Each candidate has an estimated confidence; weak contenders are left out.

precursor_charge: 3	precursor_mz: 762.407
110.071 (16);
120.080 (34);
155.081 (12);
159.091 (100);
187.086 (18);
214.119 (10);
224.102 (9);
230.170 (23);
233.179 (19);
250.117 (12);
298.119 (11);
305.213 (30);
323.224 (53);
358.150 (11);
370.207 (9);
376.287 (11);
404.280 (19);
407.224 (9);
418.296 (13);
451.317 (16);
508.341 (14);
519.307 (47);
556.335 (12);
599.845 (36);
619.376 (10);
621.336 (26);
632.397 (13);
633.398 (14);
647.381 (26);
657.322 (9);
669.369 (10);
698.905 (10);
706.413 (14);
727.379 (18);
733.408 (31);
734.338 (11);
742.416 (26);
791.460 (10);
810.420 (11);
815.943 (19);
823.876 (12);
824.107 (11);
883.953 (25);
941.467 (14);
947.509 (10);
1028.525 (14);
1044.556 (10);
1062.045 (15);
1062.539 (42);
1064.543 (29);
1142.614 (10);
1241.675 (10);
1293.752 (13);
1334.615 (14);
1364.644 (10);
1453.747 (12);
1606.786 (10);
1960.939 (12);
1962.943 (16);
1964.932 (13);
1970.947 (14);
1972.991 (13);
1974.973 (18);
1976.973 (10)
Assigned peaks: 451.317 [y(1)+] | 508.341 [y(2)+] | 791.460 [y(5)+] | 1142.614 [y(8)+] | 1241.675 [y(9)+] | 621.336 [y(9)++] | 1453.747 [y(11)+] | 727.379 [y(11)++] | 883.953 [y(14)++] | 941.467 [y(15)++] | 404.280 [b(1)+] | 519.307 [b(2)+] | 632.397 [b(3)+] | 1044.556 [b(7)+] | 619.376 [y(3)-H2O+] | 376.287 [a(1)+] | 305.213 [whole tag]
Leading candidate: [TMTpro]-VDIEAPDVSLEGPEGK[TMTpro], carrying a sodium ion in place of a proton (+21.982 Da) at an undetermined site (90%)
Species: Homo sapiens
Precursor neutral mass: 2284.199 Da

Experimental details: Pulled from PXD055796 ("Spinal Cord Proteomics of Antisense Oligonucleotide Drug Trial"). Organism(s): Homo sapiens. Conditions of this sample: run type: fraction series; material: spinal cord tissue; extract: high-pH reversed-phase peptide fraction; fraction: 57. Protein cleavage by trypsin. Spectra were acquired by HCD fragmentation; the instrument was Orbitrap Astral.